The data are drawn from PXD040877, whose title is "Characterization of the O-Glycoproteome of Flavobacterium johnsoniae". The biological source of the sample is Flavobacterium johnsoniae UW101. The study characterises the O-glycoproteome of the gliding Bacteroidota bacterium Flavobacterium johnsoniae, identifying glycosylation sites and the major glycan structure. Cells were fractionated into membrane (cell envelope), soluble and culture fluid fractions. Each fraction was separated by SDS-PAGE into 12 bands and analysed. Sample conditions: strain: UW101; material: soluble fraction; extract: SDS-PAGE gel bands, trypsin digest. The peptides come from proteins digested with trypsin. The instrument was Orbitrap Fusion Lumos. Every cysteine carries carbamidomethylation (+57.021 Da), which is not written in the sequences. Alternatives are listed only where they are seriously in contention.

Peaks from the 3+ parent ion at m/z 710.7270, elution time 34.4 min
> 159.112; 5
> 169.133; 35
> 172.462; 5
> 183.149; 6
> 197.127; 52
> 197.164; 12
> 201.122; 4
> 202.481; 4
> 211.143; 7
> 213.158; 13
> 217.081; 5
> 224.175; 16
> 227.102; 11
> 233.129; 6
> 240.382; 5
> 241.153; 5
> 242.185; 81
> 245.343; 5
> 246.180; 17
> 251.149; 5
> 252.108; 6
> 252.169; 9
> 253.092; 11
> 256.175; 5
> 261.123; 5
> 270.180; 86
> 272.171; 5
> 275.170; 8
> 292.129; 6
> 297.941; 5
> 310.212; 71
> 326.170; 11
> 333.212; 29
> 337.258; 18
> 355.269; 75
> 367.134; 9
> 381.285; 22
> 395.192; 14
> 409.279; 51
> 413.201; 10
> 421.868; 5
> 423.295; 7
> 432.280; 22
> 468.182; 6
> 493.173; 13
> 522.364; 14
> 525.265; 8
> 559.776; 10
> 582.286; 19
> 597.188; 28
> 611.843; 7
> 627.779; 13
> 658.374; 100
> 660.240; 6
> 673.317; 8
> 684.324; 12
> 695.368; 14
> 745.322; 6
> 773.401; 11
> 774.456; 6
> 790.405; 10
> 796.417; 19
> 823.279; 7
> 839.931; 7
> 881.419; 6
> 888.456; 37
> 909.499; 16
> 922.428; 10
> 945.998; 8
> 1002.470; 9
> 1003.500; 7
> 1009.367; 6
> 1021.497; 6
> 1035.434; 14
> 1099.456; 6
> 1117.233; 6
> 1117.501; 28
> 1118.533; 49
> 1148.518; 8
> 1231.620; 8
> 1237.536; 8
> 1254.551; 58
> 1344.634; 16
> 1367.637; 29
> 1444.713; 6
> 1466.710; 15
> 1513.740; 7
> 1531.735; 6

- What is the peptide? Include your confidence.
  IKIPVLVIHDNDDPEVSVK, 99%

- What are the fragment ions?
  y(2) = 246.18, y(3) = 333.21, y(4) = 432.28, y(6) = 658.37, y(7) = 773.40, y(9) = 1002.47, y(10) = 1117.50, y(11) = 1254.55, y(11)^2 = 627.78, y(12) = 1367.64, y(12)^2 = 684.32, y(13) = 1466.71, y(14)^2 = 790.41, y(15)^2 = 839.93, y(16)^2 = 888.46, b(2) = 242.19, b(3) = 355.27, y(11)-17 = 1237.54, b(2)-18 = 224.18, b(3)-18 = 337.26, b(3)-18^2 = 169.13, internal IP-28 = 183.15, internal PV = 197.13, internal IP = 211.14, internal VL = 213.16, internal PE = 227.10, internal IH = 251.15, internal HD = 253.09, internal IPV = 310.21, internal PEV = 326.17, internal HDN = 367.13, internal PVLV = 409.28, internal PEVS = 413.20, internal IPVL = 423.30, internal PVLVI = 522.36

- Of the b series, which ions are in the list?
  b2 and b3.

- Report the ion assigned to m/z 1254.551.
  The ion y(11) accounts for m/z 1254.551: the last 11 residues (HDNDDPEVSVK), charge 1+.

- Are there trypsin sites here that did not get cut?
  1, on the C-terminal side of K2.

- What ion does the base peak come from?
  The signal at m/z 658.374 corresponds to y(6), namely the last 6 residues (PEVSVK), charge 1+.